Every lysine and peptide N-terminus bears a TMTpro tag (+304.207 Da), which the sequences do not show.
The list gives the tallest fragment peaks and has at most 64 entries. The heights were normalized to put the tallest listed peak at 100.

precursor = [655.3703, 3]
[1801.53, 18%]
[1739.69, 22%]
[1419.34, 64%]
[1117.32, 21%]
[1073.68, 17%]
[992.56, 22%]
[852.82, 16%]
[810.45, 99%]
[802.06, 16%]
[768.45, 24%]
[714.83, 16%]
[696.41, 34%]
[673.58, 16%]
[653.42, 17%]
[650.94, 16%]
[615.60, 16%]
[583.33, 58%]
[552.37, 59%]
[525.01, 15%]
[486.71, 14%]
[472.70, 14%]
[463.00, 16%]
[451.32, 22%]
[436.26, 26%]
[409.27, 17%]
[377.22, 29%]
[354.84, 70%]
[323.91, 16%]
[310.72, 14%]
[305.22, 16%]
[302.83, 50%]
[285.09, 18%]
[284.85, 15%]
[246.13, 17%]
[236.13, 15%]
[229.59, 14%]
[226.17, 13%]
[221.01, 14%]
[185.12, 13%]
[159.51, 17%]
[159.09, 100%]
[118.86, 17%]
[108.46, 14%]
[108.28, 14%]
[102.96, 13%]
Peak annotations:
451.32 → y1 +K
552.37 → y2 +T
653.42 → y3 +T
768.45 → y4 +D
436.26 → b1 +M
583.33 → b2 +F
696.41 → b3 +I
810.45 → b5 +GG
992.56 → b7-H2O
159.09 → imm W
305.22 → whole tag
Possible peptides:
#1 MFIGGLSWDTTK (99%)
Mods: only the fixed ones
Elemental formula: C78[13C]14H144N16[15N]4O24S
Error: +8.0 ppm
Bond coverage: 8 of 11
Organism: Mus musculus
Precursor neutral mass: 1963.089 Da
Order taken from the database: L6-W8

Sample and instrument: The specimen is from Mus musculus. Conditions of this sample: run type: fraction series; material: white adipose tissue; fraction: basic pH reverse phase fraction 12. The enzyme used for digestion was trypsin. Instrument = Q Exactive HF; fragmentation = HCD.